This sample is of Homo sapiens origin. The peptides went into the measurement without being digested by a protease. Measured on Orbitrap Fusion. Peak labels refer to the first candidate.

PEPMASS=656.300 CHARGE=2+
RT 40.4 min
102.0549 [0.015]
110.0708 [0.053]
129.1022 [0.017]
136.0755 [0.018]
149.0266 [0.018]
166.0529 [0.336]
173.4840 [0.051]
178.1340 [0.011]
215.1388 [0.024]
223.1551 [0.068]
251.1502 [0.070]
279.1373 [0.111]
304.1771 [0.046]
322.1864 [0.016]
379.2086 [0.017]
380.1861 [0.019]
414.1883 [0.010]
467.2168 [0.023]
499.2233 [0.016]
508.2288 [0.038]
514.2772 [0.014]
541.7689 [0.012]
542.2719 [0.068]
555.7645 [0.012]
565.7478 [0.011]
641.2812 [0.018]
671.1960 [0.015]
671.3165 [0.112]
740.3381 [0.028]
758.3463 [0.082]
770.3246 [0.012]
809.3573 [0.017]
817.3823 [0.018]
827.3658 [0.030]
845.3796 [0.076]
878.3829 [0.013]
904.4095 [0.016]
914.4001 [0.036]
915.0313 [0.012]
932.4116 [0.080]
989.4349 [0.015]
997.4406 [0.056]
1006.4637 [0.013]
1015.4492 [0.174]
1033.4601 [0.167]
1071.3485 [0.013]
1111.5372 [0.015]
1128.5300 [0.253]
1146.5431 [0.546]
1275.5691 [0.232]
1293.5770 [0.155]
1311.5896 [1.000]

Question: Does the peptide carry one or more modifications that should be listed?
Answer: Yes, it is modified: oxidation on M12.

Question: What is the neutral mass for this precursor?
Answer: 1310.585 Da, which is the difference m/z − 1.00728 multiplied by 2.

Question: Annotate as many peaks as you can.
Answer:
immonium E 102.0549
immonium H 110.0708
immonium Y 136.0755
y(1) 166.0529
y(2)-CH4SO 215.1388
a(2) 223.1551
b(2) 251.1502
y(2) 279.1373
b(3)-H2O 304.1771
b(3) 322.1864
b(4) 379.2086
y(3) 380.1861
b(8)-H2O++ 414.1883
y(4) 467.2168
b(10)-H2O++ 508.2288
a(5) 514.2772
b(5) 542.2719
y(6) 641.2812
b(6) 671.3165
b(7)-H2O 740.3381
b(7) 758.3463
y(7) 770.3246
a(8) 817.3823
b(8)-H2O 827.3658
b(8) 845.3796
b(9)-H2O 914.4001
b(9) 932.4116
y(10)-CH4SO 997.4406
b(10)-H2O 1015.4492
b(10) 1033.4601
b(11)-H2O 1128.5300
b(11) 1146.5431
prec 1311.5896

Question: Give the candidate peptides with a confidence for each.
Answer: HLAGYESSSTLM(+15.99)
Confidence: 99%
Next best: -

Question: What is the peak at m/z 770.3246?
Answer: Ion y(7) is the peak at m/z 770.3246: the last 7 residues (ESSSTLM), charge 1+.

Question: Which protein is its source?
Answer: Segment polarity protein dishevelled homolog DVL-2 (DVL2, O14641), residues 188 to 199.

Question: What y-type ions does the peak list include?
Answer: y1, y2, y3, y4, y6 and y7.

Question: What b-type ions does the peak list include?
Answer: b2, b3, b4, b5, b6, b7, b8, b9, b10 and b11.